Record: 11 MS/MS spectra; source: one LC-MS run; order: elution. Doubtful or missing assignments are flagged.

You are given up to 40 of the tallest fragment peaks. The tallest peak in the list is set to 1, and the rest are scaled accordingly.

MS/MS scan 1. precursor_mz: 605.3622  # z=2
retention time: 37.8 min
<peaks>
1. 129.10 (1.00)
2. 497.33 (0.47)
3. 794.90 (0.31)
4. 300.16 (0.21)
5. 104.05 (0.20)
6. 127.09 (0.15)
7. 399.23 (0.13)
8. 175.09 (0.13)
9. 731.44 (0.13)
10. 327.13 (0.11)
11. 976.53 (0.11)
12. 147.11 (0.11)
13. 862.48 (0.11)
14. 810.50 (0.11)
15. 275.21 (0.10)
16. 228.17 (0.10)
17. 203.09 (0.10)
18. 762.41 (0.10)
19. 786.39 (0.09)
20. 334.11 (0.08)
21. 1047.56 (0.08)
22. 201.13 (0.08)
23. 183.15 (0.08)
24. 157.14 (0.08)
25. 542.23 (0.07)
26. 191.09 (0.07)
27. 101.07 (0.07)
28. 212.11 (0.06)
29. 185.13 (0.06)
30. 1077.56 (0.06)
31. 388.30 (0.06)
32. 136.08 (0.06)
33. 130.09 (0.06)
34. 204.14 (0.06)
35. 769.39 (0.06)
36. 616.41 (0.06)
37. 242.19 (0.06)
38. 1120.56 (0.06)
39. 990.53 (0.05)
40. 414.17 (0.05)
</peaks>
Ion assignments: y1 at 147.11, y4 at 497.33, y7 at 810.50, b3 at 300.16, b4 at 399.23, y1-H2O at 129.10, y1-NH3 at 130.09
Candidates, best first:
  ADLVVVDPPRK as its M+1 isotope | leaning, 75%
  something unlisted | doubtful, 25%

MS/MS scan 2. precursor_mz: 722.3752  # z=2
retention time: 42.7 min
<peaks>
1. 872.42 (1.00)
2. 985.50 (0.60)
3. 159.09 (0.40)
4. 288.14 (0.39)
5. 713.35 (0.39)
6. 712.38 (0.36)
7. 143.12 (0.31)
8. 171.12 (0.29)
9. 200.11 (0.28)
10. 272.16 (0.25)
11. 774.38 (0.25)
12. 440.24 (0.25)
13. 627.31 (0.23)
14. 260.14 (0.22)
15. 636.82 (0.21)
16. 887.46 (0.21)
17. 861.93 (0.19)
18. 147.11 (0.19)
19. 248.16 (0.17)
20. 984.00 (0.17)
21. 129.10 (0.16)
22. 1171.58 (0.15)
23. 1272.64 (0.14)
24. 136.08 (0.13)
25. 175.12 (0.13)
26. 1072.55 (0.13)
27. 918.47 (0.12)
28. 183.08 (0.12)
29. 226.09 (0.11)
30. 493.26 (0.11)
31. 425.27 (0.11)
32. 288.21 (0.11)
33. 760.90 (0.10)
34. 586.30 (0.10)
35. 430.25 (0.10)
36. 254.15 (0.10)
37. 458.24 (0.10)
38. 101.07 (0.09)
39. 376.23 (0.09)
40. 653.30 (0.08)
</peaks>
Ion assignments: y1 at 175.12, y2 at 288.21, y3 at 425.27, y6 at 712.38, y7 at 872.42, y8 at 985.50, y8++ at 493.26, y9 at 1171.58, y9++ at 586.30, y10 at 1272.64, y10++ at 636.82, b2 at 171.12, b3 at 272.16, b4 at 458.24, b3-H2O at 254.15, b4-H2O at 440.24, a2 at 143.12, a4 at 430.25, p-NH3++ at 713.35, int TW-CO at 260.14, int TW at 288.14, imm. W at 159.09
Candidates, best first:
  AVTWIC(+57.02)GTEHIR as its M+1 isotope | confident, 99%

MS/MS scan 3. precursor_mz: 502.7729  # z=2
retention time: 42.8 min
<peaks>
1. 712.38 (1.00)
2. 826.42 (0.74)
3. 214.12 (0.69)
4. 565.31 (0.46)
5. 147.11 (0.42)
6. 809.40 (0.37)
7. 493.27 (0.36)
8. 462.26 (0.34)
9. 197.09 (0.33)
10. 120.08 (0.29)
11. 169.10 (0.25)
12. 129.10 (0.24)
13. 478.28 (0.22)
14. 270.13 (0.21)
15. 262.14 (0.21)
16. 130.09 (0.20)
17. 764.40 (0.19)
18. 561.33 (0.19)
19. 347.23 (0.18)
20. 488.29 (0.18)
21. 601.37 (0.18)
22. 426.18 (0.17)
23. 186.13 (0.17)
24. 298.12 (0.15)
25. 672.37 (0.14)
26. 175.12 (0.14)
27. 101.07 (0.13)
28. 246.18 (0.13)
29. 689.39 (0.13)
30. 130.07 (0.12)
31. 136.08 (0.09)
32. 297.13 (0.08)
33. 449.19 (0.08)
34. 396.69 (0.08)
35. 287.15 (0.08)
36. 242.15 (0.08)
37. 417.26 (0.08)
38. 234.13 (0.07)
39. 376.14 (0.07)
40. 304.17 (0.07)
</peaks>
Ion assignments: y1 at 147.11, y2 at 262.14, y4 at 462.26, y5 at 561.33, y6 at 689.39, y1-H2O at 129.10, y1-NH3 at 130.09, y6-NH3 at 672.37, b2-NH3 at 298.12, b3-NH3 at 426.18, a1 at 101.07, a2 at 287.15, p-H2O++ at 493.27
Candidates, best first:
  QWQVSLDK as its M+1 isotope | confident, 99%

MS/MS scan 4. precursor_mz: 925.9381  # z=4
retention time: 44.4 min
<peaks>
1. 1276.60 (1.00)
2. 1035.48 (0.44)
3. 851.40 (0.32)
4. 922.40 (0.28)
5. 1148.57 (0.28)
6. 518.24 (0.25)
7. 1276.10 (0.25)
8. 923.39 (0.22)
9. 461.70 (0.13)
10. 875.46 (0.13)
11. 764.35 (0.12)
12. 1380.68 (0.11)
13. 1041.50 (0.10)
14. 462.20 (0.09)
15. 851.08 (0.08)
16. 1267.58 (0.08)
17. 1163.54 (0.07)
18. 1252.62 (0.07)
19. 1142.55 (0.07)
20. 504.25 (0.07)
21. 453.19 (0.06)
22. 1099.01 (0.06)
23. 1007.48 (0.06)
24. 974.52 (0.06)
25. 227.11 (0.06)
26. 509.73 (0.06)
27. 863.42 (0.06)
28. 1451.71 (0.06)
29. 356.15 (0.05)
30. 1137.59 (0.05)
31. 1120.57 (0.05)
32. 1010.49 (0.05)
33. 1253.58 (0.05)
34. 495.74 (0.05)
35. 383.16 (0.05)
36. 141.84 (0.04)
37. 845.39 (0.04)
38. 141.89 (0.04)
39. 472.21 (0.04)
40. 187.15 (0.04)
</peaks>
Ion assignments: y7 at 764.35, y8 at 863.42, y9 at 1010.49, y11 at 1253.58, y13+++ at 504.25, y18++ at 1041.50, y19++ at 1099.01, y20++ at 1163.54, y22+++ at 851.40, b8 at 922.40, b8++ at 461.70, b9 at 1035.48, b9++ at 518.24, b10 at 1148.57, y22-H2O++ at 1267.58, b8-NH3++ at 453.19, b9-NH3++ at 509.73, a9 at 1007.48, a10 at 1120.57, int PE at 227.11, int PEE at 356.15
Candidates, best first:
  MRYDANGNLIPEEN(+0.98)NQTEVEKNEFVSSENEAK as its M+1 isotope | leaning, 70%
  MRYDANGNLIPEENN(+0.98)QTEVEKNEFVSSENEAK as its M+1 isotope | doubtful, 10%
  something unlisted | doubtful, 20%

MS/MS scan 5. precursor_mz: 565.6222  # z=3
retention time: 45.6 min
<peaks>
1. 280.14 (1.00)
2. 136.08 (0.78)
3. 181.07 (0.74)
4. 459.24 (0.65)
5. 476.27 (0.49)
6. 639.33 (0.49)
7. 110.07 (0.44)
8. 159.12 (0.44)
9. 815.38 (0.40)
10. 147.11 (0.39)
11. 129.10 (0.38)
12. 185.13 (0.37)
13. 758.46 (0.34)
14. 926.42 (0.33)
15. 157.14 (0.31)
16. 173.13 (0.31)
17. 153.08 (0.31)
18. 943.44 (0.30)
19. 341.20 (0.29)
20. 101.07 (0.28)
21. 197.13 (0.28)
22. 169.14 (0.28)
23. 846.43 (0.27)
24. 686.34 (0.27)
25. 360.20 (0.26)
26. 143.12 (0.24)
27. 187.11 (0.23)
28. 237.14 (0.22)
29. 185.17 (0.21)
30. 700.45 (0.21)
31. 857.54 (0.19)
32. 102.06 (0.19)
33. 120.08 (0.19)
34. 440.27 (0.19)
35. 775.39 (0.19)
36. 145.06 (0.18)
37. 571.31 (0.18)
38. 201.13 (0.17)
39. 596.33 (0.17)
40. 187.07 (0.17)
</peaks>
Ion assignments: y1 at 147.11, y3 at 341.20, y4 at 440.27, y5 at 571.31, y6 at 686.34, y7 at 815.38, y8 at 943.44, b1 at 181.07, b2 at 280.14, b4 at 476.27, b5 at 639.33, y1-H2O at 129.10, y8-NH3 at 926.42, a1 at 153.08, int VP-CO at 169.14, int VP at 197.13, int PVY at 360.20, imm. Q at 101.07, imm. E at 102.06, imm. H at 110.07, imm. Y at 136.08
Candidates, best first:
  (+43.01)-HVPVYIQEDMVGHK | fairly confident, 90%

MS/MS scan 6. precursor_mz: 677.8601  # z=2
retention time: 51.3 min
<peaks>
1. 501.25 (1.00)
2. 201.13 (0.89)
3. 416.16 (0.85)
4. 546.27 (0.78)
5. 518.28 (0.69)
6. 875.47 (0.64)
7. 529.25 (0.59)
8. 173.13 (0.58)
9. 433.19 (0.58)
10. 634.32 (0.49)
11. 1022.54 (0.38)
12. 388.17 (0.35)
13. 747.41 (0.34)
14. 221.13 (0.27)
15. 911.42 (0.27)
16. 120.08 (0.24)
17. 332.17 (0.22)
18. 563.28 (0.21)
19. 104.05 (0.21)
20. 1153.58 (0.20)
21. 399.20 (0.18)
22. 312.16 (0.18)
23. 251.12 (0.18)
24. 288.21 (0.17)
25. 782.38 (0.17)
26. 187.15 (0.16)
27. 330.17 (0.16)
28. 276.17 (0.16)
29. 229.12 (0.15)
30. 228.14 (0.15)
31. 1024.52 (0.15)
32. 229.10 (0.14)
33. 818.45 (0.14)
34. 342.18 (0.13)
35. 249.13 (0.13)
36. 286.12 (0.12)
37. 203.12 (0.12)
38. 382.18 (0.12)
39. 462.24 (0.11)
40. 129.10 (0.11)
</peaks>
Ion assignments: y2 at 276.17, y4 at 462.24, y5 at 563.28, y6 at 634.32, y7 at 747.41, y8 at 818.45, y9 at 875.47, y10 at 1022.54, y11 at 1153.58, b2 at 201.13, b3 at 332.17, a2 at 173.13, imm. M at 104.05, imm. F at 120.08
Candidates, best first:
  SIMFGAIATGETR as its M+1 isotope | confident, 99%

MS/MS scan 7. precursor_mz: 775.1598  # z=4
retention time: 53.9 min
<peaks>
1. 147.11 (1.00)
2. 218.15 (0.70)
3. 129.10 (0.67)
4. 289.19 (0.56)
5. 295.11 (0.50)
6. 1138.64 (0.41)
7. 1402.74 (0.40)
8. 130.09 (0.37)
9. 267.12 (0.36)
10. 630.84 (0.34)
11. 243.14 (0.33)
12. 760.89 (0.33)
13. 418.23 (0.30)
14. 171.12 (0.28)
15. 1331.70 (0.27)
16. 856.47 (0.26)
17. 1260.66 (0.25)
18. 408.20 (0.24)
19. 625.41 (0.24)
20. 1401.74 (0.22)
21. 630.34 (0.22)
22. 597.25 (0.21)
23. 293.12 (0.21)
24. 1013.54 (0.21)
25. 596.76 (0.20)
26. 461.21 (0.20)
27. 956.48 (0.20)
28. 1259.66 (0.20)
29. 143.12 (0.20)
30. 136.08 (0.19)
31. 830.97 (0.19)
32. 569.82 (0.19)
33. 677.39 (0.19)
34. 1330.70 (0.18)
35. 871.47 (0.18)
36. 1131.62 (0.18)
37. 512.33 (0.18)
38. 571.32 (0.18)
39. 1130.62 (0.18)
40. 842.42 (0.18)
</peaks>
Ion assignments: y1 at 147.11, y11 at 1138.64, y11++ at 569.82, y16++ at 856.47, y16+++ at 571.32, b4 at 512.33, b5 at 625.41, b9 at 1013.54, y1-H2O at 129.10, y1-NH3 at 130.09, int PTFD at 461.21
Candidates, best first:
  RLLELTGDDEQNPTFDLPSSTILAHGQK as its M+2 isotope | tentative, 55%
  something unlisted | tentative, 45%

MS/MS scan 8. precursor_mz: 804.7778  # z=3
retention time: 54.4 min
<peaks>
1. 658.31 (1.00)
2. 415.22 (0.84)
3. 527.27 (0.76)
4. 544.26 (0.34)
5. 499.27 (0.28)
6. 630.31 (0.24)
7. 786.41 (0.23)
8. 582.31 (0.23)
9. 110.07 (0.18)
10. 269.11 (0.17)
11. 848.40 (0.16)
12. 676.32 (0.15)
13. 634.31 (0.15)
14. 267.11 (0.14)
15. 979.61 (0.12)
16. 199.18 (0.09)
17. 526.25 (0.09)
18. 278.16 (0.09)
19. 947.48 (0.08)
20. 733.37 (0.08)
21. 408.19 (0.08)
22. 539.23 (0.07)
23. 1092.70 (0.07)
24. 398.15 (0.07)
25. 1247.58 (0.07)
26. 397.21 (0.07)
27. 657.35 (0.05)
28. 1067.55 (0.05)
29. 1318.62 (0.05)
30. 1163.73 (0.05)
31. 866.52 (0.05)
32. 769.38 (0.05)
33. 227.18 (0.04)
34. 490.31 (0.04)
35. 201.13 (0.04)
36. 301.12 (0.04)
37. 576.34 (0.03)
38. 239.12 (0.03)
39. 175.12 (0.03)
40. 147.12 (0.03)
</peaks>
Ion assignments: y1 at 175.12, y5 at 634.31, y6 at 733.37, y7 at 848.40, y8 at 947.48, y11 at 1247.58, y12 at 1318.62, b2 at 227.18, b8 at 866.52, b9 at 979.61, b9++ at 490.31, b10 at 1092.70, b11 at 1163.73, a2 at 199.18
Candidates, best first:
  LIDGRPITLIAN(+0.98)GQVDVGEC(+57.02)LR as its M+2 isotope | fairly confident, 85%
  something unlisted | doubtful, 15%

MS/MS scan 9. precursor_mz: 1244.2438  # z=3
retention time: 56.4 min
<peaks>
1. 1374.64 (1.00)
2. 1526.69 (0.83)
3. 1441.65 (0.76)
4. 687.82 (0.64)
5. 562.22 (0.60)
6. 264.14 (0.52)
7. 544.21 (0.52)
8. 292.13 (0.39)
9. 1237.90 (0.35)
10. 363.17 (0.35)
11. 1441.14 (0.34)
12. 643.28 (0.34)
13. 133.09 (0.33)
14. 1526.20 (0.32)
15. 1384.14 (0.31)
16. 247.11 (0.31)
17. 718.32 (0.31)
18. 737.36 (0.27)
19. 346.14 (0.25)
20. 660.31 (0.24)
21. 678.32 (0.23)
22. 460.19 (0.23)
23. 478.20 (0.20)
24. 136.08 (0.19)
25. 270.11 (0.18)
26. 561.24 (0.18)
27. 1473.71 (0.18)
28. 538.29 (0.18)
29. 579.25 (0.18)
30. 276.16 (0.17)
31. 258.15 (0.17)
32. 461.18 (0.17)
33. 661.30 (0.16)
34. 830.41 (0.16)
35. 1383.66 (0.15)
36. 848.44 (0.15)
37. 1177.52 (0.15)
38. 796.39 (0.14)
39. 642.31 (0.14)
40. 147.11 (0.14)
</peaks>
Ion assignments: y1 at 147.11, y2 at 276.16, y4 at 538.29, y6 at 796.39, y11 at 1374.64, y11++ at 687.82, y12 at 1473.71, y12++ at 737.36, y24++ at 1441.14, y26++ at 1526.20, b2 at 292.13, b3 at 363.17, b4 at 478.20, b5 at 579.25, b6 at 678.32, y2-H2O at 258.15, b3-NH3 at 346.14, b4-H2O at 460.19, b4-NH3 at 461.18, b5-H2O at 561.24, b5-NH3 at 562.22, b6-H2O at 660.31, b7-NH3 at 718.32, b8-H2O at 830.41, a2 at 264.14, p-NH3+++ at 1237.90, imm. Y at 136.08, y24++ isotope at 1441.65, y26++ isotope at 1526.69
Candidates, best first:
  QYADTVGLN(+0.98)GDQLLEEYTEDVPQTHDEEYVEK as its M+2 isotope | leaning, 80%
  QYADTVGLNGDQ(+0.98)LLEEYTEDVPQTHDEEYVEK as its M+2 isotope | doubtful, 10%

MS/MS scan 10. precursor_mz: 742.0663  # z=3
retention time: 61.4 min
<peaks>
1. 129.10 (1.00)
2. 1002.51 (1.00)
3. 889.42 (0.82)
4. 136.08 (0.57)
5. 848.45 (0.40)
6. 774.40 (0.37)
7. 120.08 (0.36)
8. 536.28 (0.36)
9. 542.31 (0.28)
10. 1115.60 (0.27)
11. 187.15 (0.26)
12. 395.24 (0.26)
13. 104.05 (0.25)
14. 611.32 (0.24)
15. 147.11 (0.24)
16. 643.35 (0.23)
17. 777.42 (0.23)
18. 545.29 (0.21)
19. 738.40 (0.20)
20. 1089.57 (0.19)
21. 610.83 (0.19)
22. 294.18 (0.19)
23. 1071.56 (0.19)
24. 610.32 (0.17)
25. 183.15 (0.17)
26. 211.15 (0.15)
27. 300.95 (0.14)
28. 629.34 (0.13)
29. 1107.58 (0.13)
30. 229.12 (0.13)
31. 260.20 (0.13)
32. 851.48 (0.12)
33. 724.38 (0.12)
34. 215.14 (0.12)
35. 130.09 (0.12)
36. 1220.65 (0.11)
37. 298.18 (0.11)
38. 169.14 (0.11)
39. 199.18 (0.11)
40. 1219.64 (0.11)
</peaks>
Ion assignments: y1 at 147.11, y2 at 294.18, y3 at 395.24, y4 at 542.31, y5 at 643.35, y6 at 774.40, y7 at 889.42, y8 at 1002.51, y9 at 1115.60, b7 at 777.42, b8 at 848.45, b11 at 1107.58, b12 at 1220.65, b12++ at 610.83, y1-H2O at 129.10, y1-NH3 at 130.09, b11-H2O at 1089.57, b11-H2O++ at 545.29, int PL-CO at 183.15, int TI-CO at 187.15, int PL at 211.15, int TI at 215.14, int LD at 229.12, int PLS at 298.18, imm. M at 104.05, imm. F at 120.08, imm. Y at 136.08
Candidates, best first:
  STKPLSYAGTTILDMTFTFK as its M+2 isotope | confident, 99%

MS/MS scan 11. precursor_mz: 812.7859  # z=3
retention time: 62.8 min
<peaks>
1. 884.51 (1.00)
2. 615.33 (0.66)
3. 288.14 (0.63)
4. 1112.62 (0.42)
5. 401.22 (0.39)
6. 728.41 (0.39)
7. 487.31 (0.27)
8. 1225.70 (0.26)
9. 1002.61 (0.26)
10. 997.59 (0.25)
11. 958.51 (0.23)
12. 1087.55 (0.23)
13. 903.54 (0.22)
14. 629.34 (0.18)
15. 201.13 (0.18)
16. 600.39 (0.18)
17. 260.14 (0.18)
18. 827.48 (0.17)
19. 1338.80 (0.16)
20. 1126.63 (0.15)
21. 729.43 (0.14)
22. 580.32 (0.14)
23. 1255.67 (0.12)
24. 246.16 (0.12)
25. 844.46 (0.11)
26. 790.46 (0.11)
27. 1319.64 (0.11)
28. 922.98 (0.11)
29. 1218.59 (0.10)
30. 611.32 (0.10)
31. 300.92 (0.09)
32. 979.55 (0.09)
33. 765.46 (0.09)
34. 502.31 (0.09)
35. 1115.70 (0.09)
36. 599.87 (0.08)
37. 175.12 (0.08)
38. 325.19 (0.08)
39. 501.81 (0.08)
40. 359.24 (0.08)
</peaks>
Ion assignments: y1 at 175.12, y2 at 246.16, y3 at 359.24, y5 at 487.31, y6 at 600.39, y7 at 729.43, y8 at 844.46, y9 at 958.51, y10 at 1087.55, y11 at 1218.59, y12 at 1319.64, b2 at 201.13, b5 at 580.32, b7 at 790.46, b8 at 903.54, b9 at 1002.61, b9++ at 501.81, b10 at 1115.70, b11-H2O++ at 599.87, b9++ isotope at 502.31
Candidates, best first:
  LSLHEPLLVLTMENDELGAIAR as its M+2 isotope | confident, 99%

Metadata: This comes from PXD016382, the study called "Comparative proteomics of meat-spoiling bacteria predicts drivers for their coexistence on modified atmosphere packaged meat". Sample conditions: material: bacterial cells; medium: meat simulation medium; time: exponential growth phase. Digested with trypsin. Instrument: Q Exactive HF-X, HCD.